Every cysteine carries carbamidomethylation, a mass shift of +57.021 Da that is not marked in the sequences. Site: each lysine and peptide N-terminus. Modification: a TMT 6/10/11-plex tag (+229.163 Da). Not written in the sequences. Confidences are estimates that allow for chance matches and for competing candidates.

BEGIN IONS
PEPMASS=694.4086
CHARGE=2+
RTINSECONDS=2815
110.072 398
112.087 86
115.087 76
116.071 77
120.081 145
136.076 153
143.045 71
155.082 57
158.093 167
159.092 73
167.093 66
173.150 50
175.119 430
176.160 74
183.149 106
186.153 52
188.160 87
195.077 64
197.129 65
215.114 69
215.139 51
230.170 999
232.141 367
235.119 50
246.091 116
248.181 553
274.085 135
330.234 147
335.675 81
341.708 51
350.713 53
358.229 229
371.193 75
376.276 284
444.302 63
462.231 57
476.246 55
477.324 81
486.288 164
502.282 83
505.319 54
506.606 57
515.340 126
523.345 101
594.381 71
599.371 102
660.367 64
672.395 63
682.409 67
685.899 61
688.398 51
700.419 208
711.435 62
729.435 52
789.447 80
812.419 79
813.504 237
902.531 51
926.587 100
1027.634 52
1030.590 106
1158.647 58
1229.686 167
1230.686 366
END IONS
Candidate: QQLTLITEGR
How sure: high
Close rivals: n/a
Mods: only the fixed ones | Elemental formula: C57[13C]4H107N16[15N]O19 | Precursor mass error: -0.5 ppm | Explained intensity: 45% | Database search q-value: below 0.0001 | Protein: Branched-chain-amino-acid aminotransferase (ilvE, Q31PG0) | Species: Synechococcus elongatus | Order not fixed by the main ion series: none
Marked peaks:
  230.170 tag ion
  175.119 y1
  232.141 y2
  813.504 b5
  358.229 b1
  700.419 b4
  158.093 y1-NH3
  486.288 b2
  330.234 a1
  1030.590 y9
  599.371 b3
  926.587 b6
  112.087 imm R-NH3
  789.447 y7
  215.114 y2-NH3
  682.409 b4-H2O
  685.899 prec-NH3++
  462.231 y4
  1027.634 b7
  902.531 y8
  688.398 y6

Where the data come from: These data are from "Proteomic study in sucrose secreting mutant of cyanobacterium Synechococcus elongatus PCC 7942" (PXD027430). The biological source of the sample is Synechococcus elongatus PCC 7942 = FACHB-805. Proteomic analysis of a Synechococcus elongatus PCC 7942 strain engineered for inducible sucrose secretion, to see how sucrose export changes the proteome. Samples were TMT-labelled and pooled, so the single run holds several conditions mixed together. Protein pellets digested with trypsin in ammonium bicarbonate/trifluoroethanol after TCEP/iodoacetamide; C18 StageTip cleanup; TMT labelling, pooled, SepPak cleanup; nanoLC C18 125 min gradient; Q Exactive HF-X, top-10 HCD. Recorded for this sample: strain: PCC 7942. Digest: trypsin.